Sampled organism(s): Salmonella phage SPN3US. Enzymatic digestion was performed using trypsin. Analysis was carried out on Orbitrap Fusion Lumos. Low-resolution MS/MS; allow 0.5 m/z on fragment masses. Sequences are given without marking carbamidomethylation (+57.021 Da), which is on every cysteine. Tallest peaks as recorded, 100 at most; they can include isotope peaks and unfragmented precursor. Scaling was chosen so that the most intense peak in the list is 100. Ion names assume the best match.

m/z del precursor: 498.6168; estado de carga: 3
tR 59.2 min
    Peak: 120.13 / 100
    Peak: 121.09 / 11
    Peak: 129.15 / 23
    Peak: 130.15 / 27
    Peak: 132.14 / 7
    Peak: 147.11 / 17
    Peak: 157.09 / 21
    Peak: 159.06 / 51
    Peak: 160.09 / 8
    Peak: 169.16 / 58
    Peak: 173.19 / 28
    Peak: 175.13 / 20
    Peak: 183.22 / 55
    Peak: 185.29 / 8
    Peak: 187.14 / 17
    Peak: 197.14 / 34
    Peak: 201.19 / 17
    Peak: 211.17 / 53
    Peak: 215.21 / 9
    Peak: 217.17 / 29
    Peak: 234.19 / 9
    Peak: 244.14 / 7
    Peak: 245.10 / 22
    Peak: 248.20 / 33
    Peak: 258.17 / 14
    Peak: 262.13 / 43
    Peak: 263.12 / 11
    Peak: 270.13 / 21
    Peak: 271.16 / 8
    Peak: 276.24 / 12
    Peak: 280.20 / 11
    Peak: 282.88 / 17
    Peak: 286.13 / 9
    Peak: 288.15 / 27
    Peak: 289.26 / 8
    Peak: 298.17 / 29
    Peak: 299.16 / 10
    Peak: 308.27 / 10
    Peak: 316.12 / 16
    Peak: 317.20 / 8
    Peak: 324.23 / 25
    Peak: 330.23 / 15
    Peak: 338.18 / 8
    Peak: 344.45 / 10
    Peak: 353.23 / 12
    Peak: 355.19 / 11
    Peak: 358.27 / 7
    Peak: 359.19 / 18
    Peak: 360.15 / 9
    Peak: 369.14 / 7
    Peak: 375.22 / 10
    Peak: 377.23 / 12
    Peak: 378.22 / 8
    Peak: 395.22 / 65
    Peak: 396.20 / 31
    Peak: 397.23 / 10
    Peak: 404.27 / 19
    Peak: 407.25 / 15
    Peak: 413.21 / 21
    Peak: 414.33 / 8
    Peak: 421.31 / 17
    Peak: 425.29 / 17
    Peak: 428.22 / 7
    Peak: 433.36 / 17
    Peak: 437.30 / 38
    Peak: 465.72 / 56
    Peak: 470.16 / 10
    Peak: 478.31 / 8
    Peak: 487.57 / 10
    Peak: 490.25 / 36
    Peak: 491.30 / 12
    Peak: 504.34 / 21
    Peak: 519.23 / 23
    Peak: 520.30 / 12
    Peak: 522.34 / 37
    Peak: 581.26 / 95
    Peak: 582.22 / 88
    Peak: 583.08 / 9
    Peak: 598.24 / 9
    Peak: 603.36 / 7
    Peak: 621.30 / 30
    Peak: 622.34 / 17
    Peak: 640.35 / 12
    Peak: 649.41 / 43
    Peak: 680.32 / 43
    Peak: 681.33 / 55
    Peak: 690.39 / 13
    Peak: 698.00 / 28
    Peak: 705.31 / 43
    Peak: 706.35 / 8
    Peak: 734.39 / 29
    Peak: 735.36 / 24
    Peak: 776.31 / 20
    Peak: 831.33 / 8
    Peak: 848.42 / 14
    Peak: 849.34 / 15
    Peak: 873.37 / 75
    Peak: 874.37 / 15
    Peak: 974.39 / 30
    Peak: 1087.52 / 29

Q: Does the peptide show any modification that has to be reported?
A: No modifications to list.

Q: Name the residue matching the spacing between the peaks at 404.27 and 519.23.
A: Here the gap is 114.96, a match for aspartate (D) with its residue mass of 115.03.

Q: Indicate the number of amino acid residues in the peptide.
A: Length: 13 residues.

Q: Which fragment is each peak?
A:
147.11	y1 +K
404.27	y3 +KE
519.23	y4 +D
705.31	y5 +W
353.23	y5++
776.31	y6 +A
873.37	y7 +P
437.30	y7++
974.39	y8 +T
1087.52	y9 +L
649.41	y11++ +PL
698.00	y12++ +P
465.72	y12+++
197.14	b2 +VP
407.25	b4 +PL
621.30	b6 +LT
395.22	b8++ +PA
428.22	y7-H2O++
603.36	b6-H2O
169.16	a2
159.06	immonium W
706.35	y5 isotope
874.37	y7 isotope

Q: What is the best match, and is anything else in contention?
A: VPPLLTPAWDKEK
Confidence: 99%
Other candidates: n/a

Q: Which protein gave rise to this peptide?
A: Uncharacterized protein (SPN3US_0119, G5DEL2), residues 166 to 178.